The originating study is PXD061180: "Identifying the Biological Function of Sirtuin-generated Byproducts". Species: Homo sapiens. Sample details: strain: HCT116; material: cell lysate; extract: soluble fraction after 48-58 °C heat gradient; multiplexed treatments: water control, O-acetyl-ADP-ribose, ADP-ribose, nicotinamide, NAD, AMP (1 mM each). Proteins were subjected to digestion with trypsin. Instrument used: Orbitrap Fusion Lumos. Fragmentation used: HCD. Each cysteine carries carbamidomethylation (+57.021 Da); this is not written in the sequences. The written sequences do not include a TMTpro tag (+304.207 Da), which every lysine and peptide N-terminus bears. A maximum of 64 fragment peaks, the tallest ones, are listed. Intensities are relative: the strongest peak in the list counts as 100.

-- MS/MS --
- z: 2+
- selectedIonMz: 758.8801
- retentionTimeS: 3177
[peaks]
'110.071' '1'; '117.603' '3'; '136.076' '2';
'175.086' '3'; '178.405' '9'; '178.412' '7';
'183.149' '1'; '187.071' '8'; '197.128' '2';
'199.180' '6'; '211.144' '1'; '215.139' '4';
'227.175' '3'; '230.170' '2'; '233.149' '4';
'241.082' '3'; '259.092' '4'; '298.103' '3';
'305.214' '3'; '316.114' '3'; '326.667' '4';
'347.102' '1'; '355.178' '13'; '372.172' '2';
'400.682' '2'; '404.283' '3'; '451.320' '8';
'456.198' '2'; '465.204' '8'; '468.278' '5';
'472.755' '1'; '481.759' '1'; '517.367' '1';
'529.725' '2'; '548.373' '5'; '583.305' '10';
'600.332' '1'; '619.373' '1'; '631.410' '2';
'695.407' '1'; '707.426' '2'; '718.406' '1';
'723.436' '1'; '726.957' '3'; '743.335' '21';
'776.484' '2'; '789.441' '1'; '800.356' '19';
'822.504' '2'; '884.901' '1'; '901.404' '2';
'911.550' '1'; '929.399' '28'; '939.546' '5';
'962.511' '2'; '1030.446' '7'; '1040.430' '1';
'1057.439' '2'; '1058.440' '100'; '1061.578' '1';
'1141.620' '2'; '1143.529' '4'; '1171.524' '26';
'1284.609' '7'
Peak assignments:
* 233.149 = y(2)+ +IT
* 468.278 = b(1)+ +Y
* 583.305 = b(2)+ +D
* 743.335 = b(3)+ +C
* 800.356 = b(4)+ +G
* 929.399 = b(5)+ +E
* 1058.440 = b(6)+ +E
* 1171.524 = b(7)+ +I
* 1284.609 = b(8)+ +L
* 215.139 = y(2)-H2O+
* 1040.430 = b(6)-H2O+
* 901.404 = a(5)+
* 1030.446 = a(6)+
* 1143.529 = a(7)+
* 187.071 = int(GE)
* 199.180 = int(IL-CO)
* 227.175 = int(IL)
* 241.082 = int(EE-H2O)
* 259.092 = int(EE)
* 298.103 = int(GEE-H2O)
* 316.114 = int(GEE)
* 347.102 = int(CGE)
* 136.076 = imm. Y
* 305.214 = cleaved tag
Proposed peptides:
* YDCGEEILIT, 0.99
Mods: only the fixed ones
Bonds covered: 8 of 9
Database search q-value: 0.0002
Measured neutral mass: 1515.746 Da
Peptide ends: one end was not made by the enzyme